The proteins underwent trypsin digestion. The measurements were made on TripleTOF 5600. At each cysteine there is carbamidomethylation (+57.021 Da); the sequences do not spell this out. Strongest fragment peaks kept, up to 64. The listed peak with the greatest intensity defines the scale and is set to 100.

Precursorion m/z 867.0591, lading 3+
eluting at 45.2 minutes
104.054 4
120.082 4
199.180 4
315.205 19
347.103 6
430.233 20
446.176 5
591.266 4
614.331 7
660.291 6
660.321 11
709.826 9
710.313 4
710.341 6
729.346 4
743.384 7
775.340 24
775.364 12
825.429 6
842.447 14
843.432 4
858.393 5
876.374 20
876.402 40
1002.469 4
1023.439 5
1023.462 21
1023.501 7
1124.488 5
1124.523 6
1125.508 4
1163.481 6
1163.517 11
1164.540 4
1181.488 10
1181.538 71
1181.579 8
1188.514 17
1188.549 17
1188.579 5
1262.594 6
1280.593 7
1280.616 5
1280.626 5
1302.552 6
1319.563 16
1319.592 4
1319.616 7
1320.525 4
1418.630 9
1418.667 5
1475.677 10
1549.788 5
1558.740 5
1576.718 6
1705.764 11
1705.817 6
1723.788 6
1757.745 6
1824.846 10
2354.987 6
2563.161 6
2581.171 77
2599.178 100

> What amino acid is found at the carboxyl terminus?
K, lysine.

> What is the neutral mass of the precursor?
Evaluating 3 × (m/z − 1.00728) gives 2598.155 Da.

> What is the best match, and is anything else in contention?
LLSNWEVCADMVGTFTDTEDPAK
Confidence in the match: secure

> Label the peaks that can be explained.
2599.178 [precursor] | 1181.538 [y11] | 876.402 [y8] | 775.340 [y7] | 1023.462 [y9] | 430.233 [y4] | 315.205 [y3] | 1188.549 [b10] | 1319.563 [b11] | 842.447 [b7] | 660.321 [y6] | 1705.764 [b15-18] | 1163.517 [y11-18] | 1824.846 [b16] | 1475.677 [b13] | 1418.630 [b12] | 1280.593 [y12] | 614.331 [b5] | 743.384 [b6] | 1124.523 [y10] | 1757.745 [y16] | 1576.718 [b14] | 347.103 [int(CAD)] | 1262.594 [y12-18] | 1723.788 [b15] | 2354.987 [y21-18] | 1302.552 [b11-17] | 825.429 [b7-17] | 858.393 [y8-18] | 446.176 [int(VCAD)] | 1002.469 [b8] | 104.054 [Imm-M] | 120.082 [Imm-F] | 591.266 [y11^2] | 199.180 [a2]

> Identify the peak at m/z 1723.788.
It is b15 at m/z 1723.788: the first 15 residues (LLSNWEVCADMVGTF), charge 1+.

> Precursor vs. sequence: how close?
Theoretical m/z 867.0612; mass error -2.4 ppm.

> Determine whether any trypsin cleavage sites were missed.
None.

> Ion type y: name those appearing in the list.
y3, y4, y6, y7, y8, y9, y10, y11, y12 and y16.